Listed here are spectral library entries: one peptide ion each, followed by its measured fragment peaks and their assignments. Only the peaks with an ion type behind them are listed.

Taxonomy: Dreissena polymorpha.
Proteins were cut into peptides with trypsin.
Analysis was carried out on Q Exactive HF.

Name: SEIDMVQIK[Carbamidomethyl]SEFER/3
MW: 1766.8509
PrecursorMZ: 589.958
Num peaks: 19
175.119 52 y1
189.087 100 a2
217.082 71 b2
346.143 14 int. DMV
360.158 17 int. IDM
451.229 13 y3
538.280 20 y8-H2O++
538.775 26 y8-NH3++
580.273 9 y4
596.818 11 y9++
662.342 10 y10++
667.303 51 y5
719.853 10 y11++
852.421 63 y6
965.506 57 y7
1075.553 9 y8-H2O
1076.540 16 y8-NH3
1093.561 48 y8
1192.627 12 y9
Certainty: good, 90%